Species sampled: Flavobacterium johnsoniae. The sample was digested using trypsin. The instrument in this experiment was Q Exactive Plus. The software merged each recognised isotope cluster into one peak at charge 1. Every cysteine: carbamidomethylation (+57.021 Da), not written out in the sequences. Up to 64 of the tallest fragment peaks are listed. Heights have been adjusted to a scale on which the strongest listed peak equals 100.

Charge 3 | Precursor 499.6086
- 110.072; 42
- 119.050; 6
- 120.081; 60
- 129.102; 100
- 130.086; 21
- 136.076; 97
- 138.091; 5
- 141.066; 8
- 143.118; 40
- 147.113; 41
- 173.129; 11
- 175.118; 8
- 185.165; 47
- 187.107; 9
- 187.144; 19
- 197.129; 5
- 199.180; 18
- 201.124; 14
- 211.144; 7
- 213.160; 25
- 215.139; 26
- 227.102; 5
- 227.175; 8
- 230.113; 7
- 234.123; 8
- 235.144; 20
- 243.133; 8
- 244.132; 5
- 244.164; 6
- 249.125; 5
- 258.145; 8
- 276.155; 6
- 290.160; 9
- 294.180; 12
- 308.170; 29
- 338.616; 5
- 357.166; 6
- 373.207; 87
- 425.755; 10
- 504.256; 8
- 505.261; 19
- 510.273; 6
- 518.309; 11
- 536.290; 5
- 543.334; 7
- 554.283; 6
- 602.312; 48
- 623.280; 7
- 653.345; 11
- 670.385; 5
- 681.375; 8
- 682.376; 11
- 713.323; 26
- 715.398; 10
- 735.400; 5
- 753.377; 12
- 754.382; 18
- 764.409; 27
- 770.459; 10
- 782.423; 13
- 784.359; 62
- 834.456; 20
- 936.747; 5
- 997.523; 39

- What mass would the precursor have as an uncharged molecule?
  (m/z − 1.00728) × 3 = 1495.804 Da.

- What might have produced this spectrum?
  {"GLHPLYTITQPEK": "99%"}

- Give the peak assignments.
  110.072 Imm-H, 129.102 y1-H2O, 130.086 y1-NH3, 136.076 Imm-Y, 143.118 a2, 147.113 y1, 187.107 y3 2+, 187.144 int(TI-CO), 197.129 int(TI-H2O), 211.144 int(PL), 215.139 int(TI), 227.102 int(PE), 230.113 int(TQ), 258.145 y2-H2O, 276.155 y2, 290.160 b3-H2O, 308.170 b3, 373.207 y3, 518.309 b5, 602.312 y5, 681.375 b6, 715.398 y6, 764.409 b7-H2O, 782.423 b7

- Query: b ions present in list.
  b3, b5, b6 and b7.

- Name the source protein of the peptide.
  Sugar hydrolase (BKM63_18905, A0A1J7C5G6), residues 373 to 385 (shared; other genes: 1).

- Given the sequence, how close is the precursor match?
  Since the calculated m/z is 499.6084, the error works out to +0.3 ppm.

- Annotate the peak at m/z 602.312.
  It is y5 at m/z 602.312: the last 5 residues (TQPEK), charge 1+.